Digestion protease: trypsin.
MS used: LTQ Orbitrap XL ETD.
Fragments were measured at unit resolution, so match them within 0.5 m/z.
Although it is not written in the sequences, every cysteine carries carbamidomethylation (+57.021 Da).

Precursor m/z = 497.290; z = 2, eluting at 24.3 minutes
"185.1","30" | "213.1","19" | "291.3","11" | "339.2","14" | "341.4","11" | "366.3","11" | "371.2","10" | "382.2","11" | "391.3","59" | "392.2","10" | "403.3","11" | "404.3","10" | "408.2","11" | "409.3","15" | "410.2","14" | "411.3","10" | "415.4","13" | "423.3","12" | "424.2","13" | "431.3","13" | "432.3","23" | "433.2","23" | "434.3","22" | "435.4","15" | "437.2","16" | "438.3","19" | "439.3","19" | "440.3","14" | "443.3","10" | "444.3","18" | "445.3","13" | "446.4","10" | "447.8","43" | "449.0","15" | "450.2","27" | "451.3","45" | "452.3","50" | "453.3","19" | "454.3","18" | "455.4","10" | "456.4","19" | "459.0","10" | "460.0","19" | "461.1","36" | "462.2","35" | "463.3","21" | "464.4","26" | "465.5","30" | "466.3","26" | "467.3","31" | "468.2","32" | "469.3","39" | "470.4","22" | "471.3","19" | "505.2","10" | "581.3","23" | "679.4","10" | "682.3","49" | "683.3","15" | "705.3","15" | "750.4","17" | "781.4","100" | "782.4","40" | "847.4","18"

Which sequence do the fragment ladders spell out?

The precursor ion (m/z 497.290, charge 2+) has a neutral mass of 992.565 Da.

The y ladder begins at 19.018 (water plus a proton) and is read from the C-terminus:
y 444.3: +425.3 = a stretch of undetermined residues
y 581.3: +137.0 = H
y 682.3: +101.0 = T
y 781.4: +99.1 = V
Taking the last y ion from MH+ leaves 212.2 = possibly D + P, or L/I + V (order not shown)

Starting from a proton (1.007), the b series reads from the N-terminus:
b2 213.1: +212.1 = possibly D + P, or L/I + V (order not shown)
b 679.4: +466.3 = a stretch of undetermined residues
b 750.4: +71.0 = A
b 847.4: +97.0 = P
Delta (MH+ - H2O - last b): 128.2 = K/Q

Across the two ladders, b 679.4 to the complement of y 444.3: 129.1 = E

Sequence with mass gaps: <gap 212.1>VTHEAP(K/Q).

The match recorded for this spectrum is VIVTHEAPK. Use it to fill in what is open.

212.1: VI, 212.152 by calculation
Peptide mass: 992.565 Da (calculated).

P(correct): 99%
Peak assignments: 781.4 (y7); 391.3 (y7^2); 682.3 (y6); 447.8 (y8^2); 782.4 (y7 iso1); 185.1 (a2); 581.3 (y5); 213.1 (b2); 847.4 (b8); 444.3 (y4); 750.4 (b7); 683.3 (y6 iso1); 291.3 (y5^2); 679.4 (b6)